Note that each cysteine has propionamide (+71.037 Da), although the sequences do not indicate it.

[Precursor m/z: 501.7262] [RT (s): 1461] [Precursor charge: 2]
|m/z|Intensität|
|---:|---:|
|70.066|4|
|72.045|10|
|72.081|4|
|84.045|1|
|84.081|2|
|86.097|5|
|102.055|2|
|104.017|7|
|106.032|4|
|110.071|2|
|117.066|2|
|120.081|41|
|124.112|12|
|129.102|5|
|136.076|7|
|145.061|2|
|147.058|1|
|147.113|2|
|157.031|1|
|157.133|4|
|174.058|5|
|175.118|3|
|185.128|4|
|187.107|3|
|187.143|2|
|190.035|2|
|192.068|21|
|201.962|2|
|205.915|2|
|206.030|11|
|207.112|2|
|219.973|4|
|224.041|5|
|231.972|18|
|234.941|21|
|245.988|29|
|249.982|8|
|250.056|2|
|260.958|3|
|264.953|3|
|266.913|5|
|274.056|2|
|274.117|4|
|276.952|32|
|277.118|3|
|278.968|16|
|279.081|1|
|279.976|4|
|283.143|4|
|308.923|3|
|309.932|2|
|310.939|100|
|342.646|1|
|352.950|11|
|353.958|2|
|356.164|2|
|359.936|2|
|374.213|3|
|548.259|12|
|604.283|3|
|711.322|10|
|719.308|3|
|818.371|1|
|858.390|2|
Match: GSFYCQAR
P(correct): 0.99
Modified residues: only the fixed ones | Error: -1.0 ppm | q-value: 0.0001 | Species: Mus musculus | Neutral mass: 1001.438 Da
Ion assignments:
ion	m/z
imm F	120.081
y4	548.259
y5	711.322
imm Y	136.076
b3-H2O	274.117
y1	175.118
y3	374.213
y6	858.390
a2	117.066
b2	145.061
y5^2	356.164
imm Q-NH3	84.045

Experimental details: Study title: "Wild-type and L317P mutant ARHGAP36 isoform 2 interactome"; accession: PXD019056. This sample is of Mus musculus origin. Conditions of this sample: strain: NIH-3T3; material: fibroblast cells; treatment: retroviral transduction of ARHGAP36-LAP; time: 24 hours after transduction; medium: DMEM with 10% calf serum; extract: LAP tandem affinity purification (anti-GFP and S-protein beads), on-bead digest. Proteolysis was carried out with trypsin.